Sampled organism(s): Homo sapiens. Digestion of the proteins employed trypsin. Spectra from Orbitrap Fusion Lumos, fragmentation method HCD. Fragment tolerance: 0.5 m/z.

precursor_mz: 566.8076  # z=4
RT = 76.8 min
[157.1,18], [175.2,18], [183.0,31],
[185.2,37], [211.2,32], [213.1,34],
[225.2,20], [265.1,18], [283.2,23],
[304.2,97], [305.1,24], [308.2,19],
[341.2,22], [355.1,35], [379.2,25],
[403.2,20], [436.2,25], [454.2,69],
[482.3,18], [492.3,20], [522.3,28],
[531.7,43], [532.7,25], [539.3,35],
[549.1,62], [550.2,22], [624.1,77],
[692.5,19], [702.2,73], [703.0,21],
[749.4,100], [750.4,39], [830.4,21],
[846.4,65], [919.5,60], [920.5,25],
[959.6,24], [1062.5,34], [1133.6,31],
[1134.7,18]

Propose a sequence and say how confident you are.
1. VAHALAEGLGVIACIGEKLDER, probability 99%

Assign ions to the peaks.
m/z 157.1: y_1-H2O
m/z 175.2: y_1
m/z 304.2: y_2
m/z 308.2: b_3
m/z 379.2: b_4
m/z 492.3: b_5
m/z 624.1: y_11++
m/z 692.5: b_7
m/z 702.2: y_13++
m/z 749.4: b_8
m/z 750.4: b_8 iso1
m/z 846.4: y_7
m/z 919.5: b_10
m/z 920.5: b_10 iso1
m/z 959.6: y_8
m/z 1062.5: y_9
m/z 1133.6: y_10
m/z 1134.7: y_10 iso1

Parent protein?
Triosephosphate isomerase (TPI1, P60174), residues 114 to 135.

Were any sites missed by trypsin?
1 missed, following K18.

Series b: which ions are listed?
b3, b4, b5, b7, b8 and b10.